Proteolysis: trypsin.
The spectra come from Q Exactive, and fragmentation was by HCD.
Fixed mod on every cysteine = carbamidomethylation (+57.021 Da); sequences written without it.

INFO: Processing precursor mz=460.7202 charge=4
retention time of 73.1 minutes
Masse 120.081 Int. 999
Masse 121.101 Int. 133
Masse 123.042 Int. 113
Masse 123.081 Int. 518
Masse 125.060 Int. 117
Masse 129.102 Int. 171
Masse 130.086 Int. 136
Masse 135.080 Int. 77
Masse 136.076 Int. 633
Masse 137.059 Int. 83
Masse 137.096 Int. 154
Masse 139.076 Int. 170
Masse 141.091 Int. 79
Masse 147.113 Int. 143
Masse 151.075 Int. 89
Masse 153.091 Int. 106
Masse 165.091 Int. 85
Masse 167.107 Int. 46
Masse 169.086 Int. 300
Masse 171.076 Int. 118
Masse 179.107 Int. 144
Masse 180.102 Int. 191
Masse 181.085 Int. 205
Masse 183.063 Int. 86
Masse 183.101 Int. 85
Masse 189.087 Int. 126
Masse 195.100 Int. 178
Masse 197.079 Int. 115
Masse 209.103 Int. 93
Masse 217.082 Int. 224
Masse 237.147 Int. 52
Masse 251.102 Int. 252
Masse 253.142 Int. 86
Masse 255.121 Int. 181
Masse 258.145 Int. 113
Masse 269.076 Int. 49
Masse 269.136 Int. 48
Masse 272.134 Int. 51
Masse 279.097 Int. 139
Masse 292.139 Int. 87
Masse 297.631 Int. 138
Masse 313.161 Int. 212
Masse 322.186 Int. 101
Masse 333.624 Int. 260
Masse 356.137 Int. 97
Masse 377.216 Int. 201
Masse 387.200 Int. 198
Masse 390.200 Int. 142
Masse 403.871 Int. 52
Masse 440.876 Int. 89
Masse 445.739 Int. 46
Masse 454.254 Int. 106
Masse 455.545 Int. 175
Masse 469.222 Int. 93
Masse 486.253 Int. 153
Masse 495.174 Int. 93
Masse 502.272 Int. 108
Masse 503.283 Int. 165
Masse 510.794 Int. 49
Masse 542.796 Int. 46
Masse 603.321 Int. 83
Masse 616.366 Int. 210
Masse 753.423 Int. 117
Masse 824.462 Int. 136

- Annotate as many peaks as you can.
  147.113 y1, 390.200 y3, 503.283 y4, 616.366 y5, 753.423 y6, 377.216 y6^2+, 824.462 y7, 486.253 y8^2+, 542.796 y9^2+, 217.082 b2, 495.174 b4, 129.102 y1-H2O, 130.086 y1-NH3, 258.145 y2-H2O, 454.254 y8-CH4SO^2+, 510.794 y9-CH4SO^2+, 189.087 a2, 322.186 internal AHL, 356.137 internal M[Oxidation]AH, 469.222 internal LM[Oxidation]AH, 120.081 imm(F), 136.076 imm(Y)

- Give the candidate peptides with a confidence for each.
  #1 TDYDNFLM[Oxidation]AHLINEK, confident

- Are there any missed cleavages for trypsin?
  None were missed.

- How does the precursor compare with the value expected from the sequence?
  Using the theoretical m/z of 460.7200, one obtains an error of +0.4 ppm.

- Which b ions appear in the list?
  b2 and b4.